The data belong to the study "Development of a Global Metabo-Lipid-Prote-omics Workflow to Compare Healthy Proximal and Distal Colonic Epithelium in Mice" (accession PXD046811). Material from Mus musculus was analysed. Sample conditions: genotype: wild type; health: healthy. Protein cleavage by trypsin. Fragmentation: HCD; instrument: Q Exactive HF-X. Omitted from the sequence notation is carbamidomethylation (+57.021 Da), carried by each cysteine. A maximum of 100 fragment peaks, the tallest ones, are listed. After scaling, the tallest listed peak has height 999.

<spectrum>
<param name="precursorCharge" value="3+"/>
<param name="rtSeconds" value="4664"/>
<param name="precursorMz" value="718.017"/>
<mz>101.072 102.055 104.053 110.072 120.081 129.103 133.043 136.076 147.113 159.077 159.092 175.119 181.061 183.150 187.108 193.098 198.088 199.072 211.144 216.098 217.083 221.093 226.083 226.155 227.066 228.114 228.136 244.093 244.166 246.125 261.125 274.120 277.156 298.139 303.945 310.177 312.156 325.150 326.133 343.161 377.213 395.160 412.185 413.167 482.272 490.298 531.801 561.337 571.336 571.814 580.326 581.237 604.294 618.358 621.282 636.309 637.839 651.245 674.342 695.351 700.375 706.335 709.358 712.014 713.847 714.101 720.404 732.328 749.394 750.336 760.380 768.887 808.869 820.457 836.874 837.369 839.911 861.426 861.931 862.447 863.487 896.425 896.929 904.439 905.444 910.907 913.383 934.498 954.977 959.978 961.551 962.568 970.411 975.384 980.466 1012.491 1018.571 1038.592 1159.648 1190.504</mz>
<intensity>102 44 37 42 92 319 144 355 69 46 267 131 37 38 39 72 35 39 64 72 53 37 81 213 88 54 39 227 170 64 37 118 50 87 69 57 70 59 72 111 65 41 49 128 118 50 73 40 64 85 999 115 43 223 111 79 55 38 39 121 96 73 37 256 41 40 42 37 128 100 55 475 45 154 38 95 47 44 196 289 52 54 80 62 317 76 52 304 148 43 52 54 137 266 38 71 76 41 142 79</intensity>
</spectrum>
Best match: QDVSWFDDPKNTTGALTTR
Probability: 0.99
PTMs: none; Elemental formula: C93H142N26O33; Calculated monoisotopic mass: 2151.0233 Da; Matched intensity: 57%; Backbone bonds with an ion: 16 of 18; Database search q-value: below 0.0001; Measured neutral mass: 2151.029 Da; Order taken from the database: none
Labelled peaks: 175.12 (y1+), 377.21 (y3+), 490.30 (y4+), 561.34 (y5+), 618.36 (y6+), 820.46 (y8+), 934.50 (y9+), 531.80 (y10++), 1159.65 (y11+), 580.33 (y11++), 637.84 (y12++), 695.35 (y13++), 768.89 (y14++), 861.93 (y15++), 905.44 (y16++), 954.98 (y17++), 1012.49 (y18++), 244.09 (b2+), 343.16 (b3+), 571.81 (y11-NH3++), 760.38 (y14-NH3++), 896.93 (y16-NH3++), 226.08 (b2-H2O+), 227.07 (b2-NH3+), 325.15 (b3-H2O+), 326.13 (b3-NH3+), 412.19 (b4-H2O+), 413.17 (b4-NH3+), 975.38 (b8-H2O+), 980.47 (b18-H2O++), 101.07 (a1+), 216.10 (a2+), 712.01 (parent-H2O+++), 159.08 (int(TG)), 187.11 (int(VS)), 226.16 (int(PK)), 246.13 (int(SW-CO)), 274.12 (int(SW)), 120.08 (immonium F), 159.09 (immonium W)